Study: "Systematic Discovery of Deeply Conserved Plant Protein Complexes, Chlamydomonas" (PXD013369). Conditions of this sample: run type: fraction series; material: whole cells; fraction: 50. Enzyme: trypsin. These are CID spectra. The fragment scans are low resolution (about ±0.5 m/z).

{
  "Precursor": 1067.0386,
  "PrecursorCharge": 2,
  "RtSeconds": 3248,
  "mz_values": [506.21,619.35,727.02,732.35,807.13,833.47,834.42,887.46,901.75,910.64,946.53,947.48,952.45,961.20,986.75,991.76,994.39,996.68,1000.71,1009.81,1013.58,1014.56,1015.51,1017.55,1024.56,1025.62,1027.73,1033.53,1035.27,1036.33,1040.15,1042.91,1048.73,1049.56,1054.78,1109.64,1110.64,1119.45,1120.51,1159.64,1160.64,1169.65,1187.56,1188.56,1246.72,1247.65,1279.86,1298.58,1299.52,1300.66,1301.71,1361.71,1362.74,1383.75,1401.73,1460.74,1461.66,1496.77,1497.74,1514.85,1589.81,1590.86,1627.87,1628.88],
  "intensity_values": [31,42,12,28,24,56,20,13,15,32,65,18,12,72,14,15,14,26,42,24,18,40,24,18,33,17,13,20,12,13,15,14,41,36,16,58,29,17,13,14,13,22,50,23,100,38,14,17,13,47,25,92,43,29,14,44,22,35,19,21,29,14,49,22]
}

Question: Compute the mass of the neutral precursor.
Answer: The m/z less the proton mass (1.00728), all multiplied by 2, is 2132.063 Da.

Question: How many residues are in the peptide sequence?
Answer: A total of 18 residues.

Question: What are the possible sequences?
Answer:
* VLTTEEVDHYLTIISERD	0.99

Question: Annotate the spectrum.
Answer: [(506.21, "y4"), (619.35, "y5"), (732.35, "y6"), (833.47, "y7"), (834.42, "y7 isotope"), (887.46, "b8"), (910.64, "y15++"), (946.53, "y8"), (947.48, "y8 isotope"), (961.20, "y16++"), (1000.71, "b17++"), (1017.55, "y17++"), (1024.56, "b9"), (1025.62, "b9 isotope"), (1109.64, "y9"), (1110.64, "y9 isotope"), (1169.65, "b10-H2O"), (1187.56, "b10"), (1188.56, "b10 isotope"), (1246.72, "y10"), (1247.65, "y10 isotope"), (1300.66, "b11"), (1301.71, "b11 isotope"), (1361.71, "y11"), (1362.74, "y11 isotope"), (1383.75, "b12-H2O"), (1401.73, "b12"), (1460.74, "y12"), (1461.66, "y12 isotope"), (1496.77, "b13-H2O"), (1497.74, "b13-H2O isotope"), (1514.85, "b13"), (1589.81, "y13"), (1590.86, "y13 isotope"), (1627.87, "b14"), (1628.88, "b14 isotope")]